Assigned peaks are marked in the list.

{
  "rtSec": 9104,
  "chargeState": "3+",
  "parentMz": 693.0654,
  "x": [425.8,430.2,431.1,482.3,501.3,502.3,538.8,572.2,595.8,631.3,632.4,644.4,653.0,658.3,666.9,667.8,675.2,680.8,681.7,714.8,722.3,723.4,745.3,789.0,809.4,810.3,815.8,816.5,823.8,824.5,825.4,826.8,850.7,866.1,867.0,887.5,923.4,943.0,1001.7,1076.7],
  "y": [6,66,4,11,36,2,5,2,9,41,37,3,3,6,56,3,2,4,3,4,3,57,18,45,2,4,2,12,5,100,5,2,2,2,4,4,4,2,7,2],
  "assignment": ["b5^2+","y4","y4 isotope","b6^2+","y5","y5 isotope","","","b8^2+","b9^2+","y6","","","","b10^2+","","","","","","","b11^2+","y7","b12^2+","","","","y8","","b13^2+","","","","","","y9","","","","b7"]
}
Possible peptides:
  (+229.16)-HLIEQLLNAALMAPSAR (confidence 0.99)
Theoretical neutral mass: 2076.1717 Da; Matched intensity: 87%; Cleavages seen: 9 of 16; Protein match: Nitroreductase family protein (PAPYR_8717, A0ABQ8UFL9); Organism: Paratrimastix pyriformis; Precursor neutral mass: 2076.174 Da; Order taken from the database: H1-Q5, P14-R17

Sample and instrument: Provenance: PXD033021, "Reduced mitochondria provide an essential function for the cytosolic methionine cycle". Biological source: Paratrimastix pyriformis. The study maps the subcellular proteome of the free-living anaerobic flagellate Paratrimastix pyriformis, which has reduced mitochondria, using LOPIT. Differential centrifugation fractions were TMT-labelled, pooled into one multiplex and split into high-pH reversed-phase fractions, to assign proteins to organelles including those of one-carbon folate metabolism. Sample conditions: material: cells; tmt channels: differential centrifugation subcellular fractions (LOPIT). The proteins had been digested by trypsin. Instrument: Orbitrap Fusion (fragmentation by CID). Low-resolution MS/MS; allow 0.5 m/z on fragment masses.